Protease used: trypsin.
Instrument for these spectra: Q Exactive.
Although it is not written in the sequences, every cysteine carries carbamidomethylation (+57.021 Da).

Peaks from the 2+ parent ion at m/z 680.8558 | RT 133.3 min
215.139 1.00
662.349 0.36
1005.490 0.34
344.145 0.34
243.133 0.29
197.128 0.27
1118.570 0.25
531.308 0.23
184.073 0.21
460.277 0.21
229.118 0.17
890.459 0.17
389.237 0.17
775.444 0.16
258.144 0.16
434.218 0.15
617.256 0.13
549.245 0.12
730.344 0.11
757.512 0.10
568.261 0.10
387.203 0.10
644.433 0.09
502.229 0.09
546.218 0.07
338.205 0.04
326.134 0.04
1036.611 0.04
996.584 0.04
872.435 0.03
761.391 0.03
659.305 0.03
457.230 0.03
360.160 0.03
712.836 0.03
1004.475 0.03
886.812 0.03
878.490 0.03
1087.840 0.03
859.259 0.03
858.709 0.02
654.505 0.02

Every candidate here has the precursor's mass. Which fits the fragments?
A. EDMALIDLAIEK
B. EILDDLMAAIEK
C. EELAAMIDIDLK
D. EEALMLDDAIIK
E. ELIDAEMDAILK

B - EILDDLMAAIEK. Series b and y, matched ions: 2 for A, 9 for B, 0 for C, 0 for D and 4 for E.

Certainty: 0.99
Fragment assignments:
m/z 389.237: y3
m/z 460.277: y4
m/z 531.308: y5
m/z 662.349: y6
m/z 775.444: y7
m/z 890.459: y8
m/z 1005.490: y9
m/z 1118.570: y10
m/z 243.133: b2
m/z 258.144: y2-18
m/z 872.435: y8-18
m/z 338.205: b3-18
m/z 568.261: b5-18
m/z 215.139: a2
m/z 229.118: internal LD
m/z 344.145: internal LDD
m/z 387.203: internal LMAA
m/z 457.230: internal ILDD